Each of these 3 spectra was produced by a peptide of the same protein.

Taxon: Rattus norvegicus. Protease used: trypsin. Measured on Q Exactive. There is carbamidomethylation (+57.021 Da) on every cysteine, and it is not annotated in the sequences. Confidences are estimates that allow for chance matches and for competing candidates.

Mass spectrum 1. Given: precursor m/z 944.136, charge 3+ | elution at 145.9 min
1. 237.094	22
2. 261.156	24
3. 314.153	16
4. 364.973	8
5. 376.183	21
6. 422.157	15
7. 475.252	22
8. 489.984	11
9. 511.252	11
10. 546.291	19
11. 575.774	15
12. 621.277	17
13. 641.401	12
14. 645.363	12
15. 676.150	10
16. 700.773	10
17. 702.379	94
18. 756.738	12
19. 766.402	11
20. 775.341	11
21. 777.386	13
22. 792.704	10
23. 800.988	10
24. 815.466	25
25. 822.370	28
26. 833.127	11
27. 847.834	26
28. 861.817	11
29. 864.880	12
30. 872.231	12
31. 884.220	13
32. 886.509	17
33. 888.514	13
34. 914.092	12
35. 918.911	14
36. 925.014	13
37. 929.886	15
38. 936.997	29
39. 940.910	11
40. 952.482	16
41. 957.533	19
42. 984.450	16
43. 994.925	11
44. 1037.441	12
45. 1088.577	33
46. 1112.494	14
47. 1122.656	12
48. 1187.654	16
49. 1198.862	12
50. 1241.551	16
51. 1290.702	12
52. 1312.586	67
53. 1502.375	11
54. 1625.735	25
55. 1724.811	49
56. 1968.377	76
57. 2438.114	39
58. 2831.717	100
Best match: LPGEGAGLADACEAMVTVMAALGVAVDGGK - probable
Peak assignments: 261.156 (y3), 376.183 (y4), 475.252 (y5), 546.291 (y6), 645.363 (y7), 702.379 (y8), 815.466 (y9), 886.509 (y10), 957.533 (y11), 1088.577 (y12), 1187.654 (y13), 766.402 (b9), 952.482 (b11), 1112.494 (b12), 1241.551 (b13), 1312.586 (b14), 1625.735 (b17-H2O), 1724.811 (b18-H2O)

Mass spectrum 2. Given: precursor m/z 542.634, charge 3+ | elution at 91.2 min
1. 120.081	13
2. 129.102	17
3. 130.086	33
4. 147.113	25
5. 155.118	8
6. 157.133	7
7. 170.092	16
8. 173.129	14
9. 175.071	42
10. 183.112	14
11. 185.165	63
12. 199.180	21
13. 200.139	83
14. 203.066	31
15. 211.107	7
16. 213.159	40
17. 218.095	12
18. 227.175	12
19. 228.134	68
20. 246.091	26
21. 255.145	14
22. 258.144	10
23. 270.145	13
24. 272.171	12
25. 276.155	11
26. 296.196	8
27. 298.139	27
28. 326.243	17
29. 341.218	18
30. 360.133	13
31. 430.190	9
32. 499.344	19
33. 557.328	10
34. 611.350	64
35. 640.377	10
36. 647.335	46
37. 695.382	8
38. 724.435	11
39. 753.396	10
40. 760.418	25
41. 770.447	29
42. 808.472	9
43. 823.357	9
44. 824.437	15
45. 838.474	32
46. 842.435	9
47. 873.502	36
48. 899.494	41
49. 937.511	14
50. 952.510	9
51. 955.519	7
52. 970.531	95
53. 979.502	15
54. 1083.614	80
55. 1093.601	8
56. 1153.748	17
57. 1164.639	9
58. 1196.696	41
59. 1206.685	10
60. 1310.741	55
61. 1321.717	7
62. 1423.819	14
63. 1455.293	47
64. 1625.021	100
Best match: DSINILAEGRPALEK - confident
Peak assignments: 147.113 (y1), 276.155 (y2), 557.328 (y5), 770.447 (y7), 899.494 (y8), 970.531 (y9), 1083.614 (y10), 1196.696 (y11), 1310.741 (y12), 1423.819 (y13), 203.066 (b2), 430.190 (b4), 129.102 (y1-H2O), 130.086 (y1-NH3), 258.144 (y2-H2O), 298.139 (b3-H2O), 175.071 (a2), 341.218 (internal INI)
Probably co-isolated: NMNLPEIPR (2+, m/z 542.28): 246.091 (b2), 272.171 (y2), 360.133 (b3), 611.350 (y5), 724.435 (y6), 838.474 (y7)

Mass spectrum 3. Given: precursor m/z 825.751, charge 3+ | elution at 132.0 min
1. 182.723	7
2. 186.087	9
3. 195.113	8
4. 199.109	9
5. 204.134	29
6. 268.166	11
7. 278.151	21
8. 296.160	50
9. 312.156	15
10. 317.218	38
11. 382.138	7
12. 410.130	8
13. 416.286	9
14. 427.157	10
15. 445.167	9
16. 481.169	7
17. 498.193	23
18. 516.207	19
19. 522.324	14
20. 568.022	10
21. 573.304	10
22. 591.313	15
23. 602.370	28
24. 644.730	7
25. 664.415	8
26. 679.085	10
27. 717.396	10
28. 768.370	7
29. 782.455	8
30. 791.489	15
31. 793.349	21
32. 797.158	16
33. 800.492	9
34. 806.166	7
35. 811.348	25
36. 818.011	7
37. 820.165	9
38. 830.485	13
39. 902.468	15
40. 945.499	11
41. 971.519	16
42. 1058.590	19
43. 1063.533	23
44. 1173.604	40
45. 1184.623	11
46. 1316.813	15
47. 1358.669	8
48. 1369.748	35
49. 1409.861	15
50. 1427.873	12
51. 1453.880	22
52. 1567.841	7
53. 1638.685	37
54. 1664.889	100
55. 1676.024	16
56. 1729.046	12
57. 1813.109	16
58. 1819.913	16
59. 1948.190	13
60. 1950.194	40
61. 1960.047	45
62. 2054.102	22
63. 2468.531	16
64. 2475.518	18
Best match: SGQGDAPPTPPTPVDLDLDWVLGK - confident
Peak assignments: 204.134 (y2), 317.218 (y3), 416.286 (y4), 602.370 (y5), 717.396 (y6), 830.485 (y7), 945.499 (y8), 1058.590 (y9), 1173.604 (y10), 1369.748 (y12), 1567.841 (y14), 1664.889 (y15), 1960.047 (y18), 445.167 (b5), 516.207 (b6), 811.348 (b9), 971.519 (y18-H2O^2), 427.157 (b5-H2O), 498.193 (b6-H2O), 793.349 (b9-H2O), 186.087 (internal GQ), 195.113 (internal PP), 199.109 (internal PT), 278.151 (internal PPT-H2O), 296.160 (internal PPT), 312.156 (internal PVD), 591.313 (internal PPTPPT)

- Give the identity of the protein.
  Phosphoribosylformylglycinamidine synthase (Pfas, D4AB17).

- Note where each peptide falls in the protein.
  DSINILAEGRPALEK (172-186), SGQGDAPPTPPTPVDLDLDWVLGK (611-634), LPGEGAGLADACEAMVTVMAALGVAVDGGK (773-802).

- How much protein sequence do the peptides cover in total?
  Out of 1337 residues, 69; that is 5%.